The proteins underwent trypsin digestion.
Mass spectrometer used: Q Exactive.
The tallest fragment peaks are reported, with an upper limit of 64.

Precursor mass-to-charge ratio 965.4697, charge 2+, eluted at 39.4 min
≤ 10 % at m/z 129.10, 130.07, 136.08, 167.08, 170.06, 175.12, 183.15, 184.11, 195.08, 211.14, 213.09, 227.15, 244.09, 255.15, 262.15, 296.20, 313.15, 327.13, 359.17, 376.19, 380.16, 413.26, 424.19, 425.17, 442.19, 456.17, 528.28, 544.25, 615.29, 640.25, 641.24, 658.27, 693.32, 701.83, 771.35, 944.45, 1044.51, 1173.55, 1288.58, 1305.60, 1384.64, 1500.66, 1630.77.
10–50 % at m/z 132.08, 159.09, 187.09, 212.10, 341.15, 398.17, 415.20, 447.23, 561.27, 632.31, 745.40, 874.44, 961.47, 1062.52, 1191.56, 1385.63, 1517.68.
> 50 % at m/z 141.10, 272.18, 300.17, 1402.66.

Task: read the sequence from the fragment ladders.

The precursor appears at m/z 965.4697 with charge 2+; its neutral mass is 1928.925 Da.

y ions: C-terminus first, starting mass water plus a proton (19.018):
y1 175.12: +156.10 = R
y2 262.15: +87.03 = S
y3 376.19: +114.04 = N
y4 447.23: +71.04 = A
y5 561.27: +114.04 = N
y6 632.31: +71.04 = A
y7 745.40: +113.09 = L/I
y8 874.44: +129.04 = E
y9 961.47: +87.03 = S
y10 1062.52: +101.05 = T
y11 1191.56: +129.04 = E
y12 1305.60: +114.04 = N
y13 1402.66: +97.06 = P
y14 1517.68: +115.02 = D
y15 1630.77: +113.09 = L/I
Last y -> MH+ (whole peptide): 299.16 = a gap that fits L/I + W (order open)

b series, N-terminal residue first, counted from a proton (1.007):
b2 300.17: +299.16 = a gap that fits L/I + W (order open)
b3 413.26: +113.09 = L/I
b4 528.28: +115.02 = D

Combined: <299.16>LDPNETSELANANSR. These steps give only the mass of each gap. L = Leu or Ile.

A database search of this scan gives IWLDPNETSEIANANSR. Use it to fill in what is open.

- IW: calculated 299.163, observed 299.16
Its calculated mass is 1928.923 Da, and the precursor gives 1928.925.

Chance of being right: 99%
Ions assigned:
immonium W: 159.09
y1: 175.12
internal PN-CO: 184.11
internal PN: 212.10
internal DP: 213.09
internal NE: 244.09
y2: 262.15
a2: 272.18
b2: 300.17
internal DPN: 327.13
internal PNE: 341.15
y3-NH3: 359.17
y3: 376.19
b3: 413.26
internal WLD: 415.20
internal PNET: 442.19
y4: 447.23
internal DPNE: 456.17
b4: 528.28
y5-NH3: 544.25
y5: 561.27
y6-NH3: 615.29
y6: 632.31
internal PNETSE: 658.27
y13-NH3^2: 693.32
y13^2: 701.83
y7: 745.40
y8: 874.44
y9-NH3: 944.45
y9: 961.47
y10-H2O: 1044.51
y10: 1062.52
y11-H2O: 1173.55
y11: 1191.56
y12-NH3: 1288.58
y12: 1305.60
y13-H2O: 1384.64
y13-NH3: 1385.63
y13: 1402.66
y14-NH3: 1500.66
y14: 1517.68
y15: 1630.77